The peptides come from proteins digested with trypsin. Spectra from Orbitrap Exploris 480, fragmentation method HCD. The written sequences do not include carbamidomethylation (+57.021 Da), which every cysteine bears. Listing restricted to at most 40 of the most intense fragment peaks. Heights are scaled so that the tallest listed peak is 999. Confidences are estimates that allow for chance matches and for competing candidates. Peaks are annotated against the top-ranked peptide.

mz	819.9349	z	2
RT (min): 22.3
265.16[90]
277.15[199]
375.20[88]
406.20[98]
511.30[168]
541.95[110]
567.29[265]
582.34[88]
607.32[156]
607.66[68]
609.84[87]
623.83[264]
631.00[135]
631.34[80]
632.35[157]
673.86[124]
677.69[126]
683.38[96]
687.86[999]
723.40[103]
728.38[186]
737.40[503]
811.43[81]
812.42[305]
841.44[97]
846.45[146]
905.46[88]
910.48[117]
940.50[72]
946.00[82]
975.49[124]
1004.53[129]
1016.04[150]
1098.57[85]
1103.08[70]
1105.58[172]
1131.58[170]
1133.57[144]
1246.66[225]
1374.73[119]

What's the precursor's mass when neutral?
1637.855 Da, i.e. (m/z − 1.00728) × 2.

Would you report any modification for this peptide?
No, none to report.

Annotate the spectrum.
265.16 (y2), 277.15 (b2), 375.20 (y3-H2O), 406.20 (b3), 567.29 (b9(2+)), 623.83 (b10(2+)), 687.86 (b11(2+)), 737.40 (b12(2+)), 811.43 (p-NH3(2+)), 905.46 (b7), 1004.53 (b8), 1105.58 (y9), 1133.57 (b9), 1246.66 (b10), 1374.73 (b11)

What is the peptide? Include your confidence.
1. YLEKPHHVEIQVF (0.99)

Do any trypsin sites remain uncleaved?
No.

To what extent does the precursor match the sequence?
-0.8 ppm, based on a calculated m/z of 819.9356.

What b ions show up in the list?
b2, b3, b7, b8, b9, b10, b11 and b12.